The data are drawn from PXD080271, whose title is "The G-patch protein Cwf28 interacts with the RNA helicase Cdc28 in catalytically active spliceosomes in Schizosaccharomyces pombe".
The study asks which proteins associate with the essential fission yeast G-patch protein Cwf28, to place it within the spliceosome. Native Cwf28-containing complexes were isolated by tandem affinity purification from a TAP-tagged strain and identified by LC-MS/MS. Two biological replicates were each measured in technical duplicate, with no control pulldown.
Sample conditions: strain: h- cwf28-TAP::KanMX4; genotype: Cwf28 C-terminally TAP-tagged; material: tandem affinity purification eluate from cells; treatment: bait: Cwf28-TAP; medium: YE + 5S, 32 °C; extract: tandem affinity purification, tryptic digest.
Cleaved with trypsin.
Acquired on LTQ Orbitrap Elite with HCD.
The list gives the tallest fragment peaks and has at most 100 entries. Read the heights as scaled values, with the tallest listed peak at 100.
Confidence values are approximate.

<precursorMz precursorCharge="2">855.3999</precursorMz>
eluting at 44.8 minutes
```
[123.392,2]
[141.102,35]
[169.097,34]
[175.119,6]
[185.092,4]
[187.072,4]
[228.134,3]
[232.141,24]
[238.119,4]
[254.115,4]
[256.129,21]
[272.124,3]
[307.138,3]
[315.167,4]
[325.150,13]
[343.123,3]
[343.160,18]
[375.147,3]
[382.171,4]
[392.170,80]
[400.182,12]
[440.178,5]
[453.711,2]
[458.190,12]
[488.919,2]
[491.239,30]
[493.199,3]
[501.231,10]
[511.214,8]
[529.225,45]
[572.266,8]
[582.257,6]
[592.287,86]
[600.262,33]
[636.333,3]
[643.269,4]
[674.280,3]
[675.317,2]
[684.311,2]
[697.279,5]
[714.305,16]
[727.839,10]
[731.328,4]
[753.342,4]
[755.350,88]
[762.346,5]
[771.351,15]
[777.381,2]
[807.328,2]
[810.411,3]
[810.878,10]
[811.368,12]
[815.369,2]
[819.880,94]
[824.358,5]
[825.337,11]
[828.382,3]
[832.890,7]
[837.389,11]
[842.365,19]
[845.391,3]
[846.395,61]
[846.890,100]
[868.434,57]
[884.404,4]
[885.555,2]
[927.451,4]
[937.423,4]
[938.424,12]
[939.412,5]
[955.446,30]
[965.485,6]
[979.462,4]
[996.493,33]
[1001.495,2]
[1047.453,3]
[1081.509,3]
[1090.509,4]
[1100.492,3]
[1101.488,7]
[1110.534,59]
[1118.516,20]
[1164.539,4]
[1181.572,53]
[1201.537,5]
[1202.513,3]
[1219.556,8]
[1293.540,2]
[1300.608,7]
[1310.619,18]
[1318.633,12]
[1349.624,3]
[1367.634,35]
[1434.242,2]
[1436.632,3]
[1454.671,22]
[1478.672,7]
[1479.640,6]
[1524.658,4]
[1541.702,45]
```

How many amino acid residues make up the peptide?
Residue count: 16.

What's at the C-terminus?
R, that is, arginine.

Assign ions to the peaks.
  175.119 y1
  232.141 y2
  392.170 y3
  491.239 y4
  592.287 y5
  755.350 y6
  868.434 y7
  996.493 y8
  1110.534 y9
  1181.572 y10
  1310.619 y11
  1367.634 y12
  1454.671 y13
  727.839 y13++
  1541.702 y14
  771.351 y14++
  819.880 y15++
  169.097 b2
  256.129 b3
  343.160 b4
  400.182 b5
  529.225 b6
  600.262 b7
  714.305 b8
  842.365 b9
  955.446 b10
  1118.516 b11
  1219.556 b12
  1318.633 b13
  1478.672 b14
  375.147 y3-NH3
  979.462 y8-NH3
  1164.539 y10-NH3
  1349.624 y12-H2O
  675.317 y12-H2O++
  1524.658 y14-NH3
  762.346 y14-H2O++
  810.878 y15-H2O++
  811.368 y15-NH3++
  238.119 b3-H2O
  325.150 b4-H2O
  382.171 b5-H2O
  511.214 b6-H2O
  582.257 b7-H2O
  697.279 b8-NH3
  824.358 b9-H2O
  825.337 b9-NH3
  938.424 b10-NH3
  1100.492 b11-H2O
  1101.488 b11-NH3
  1201.537 b12-H2O
  1300.608 b13-H2O
  141.102 a2
  228.134 a3
  315.167 a4
  501.231 a6
  572.266 a7
  927.451 a10
  1090.509 a11
  846.395 prec-H2O++
  846.890 prec-NH3++
  185.092 int PS
  187.072 int GE
  254.115 int PSS-H2O
  272.124 int PSS
  458.190 int PSSGE

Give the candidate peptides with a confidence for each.
  APSSGEANQLYTVC[Carbamidomethyl]GR - near certain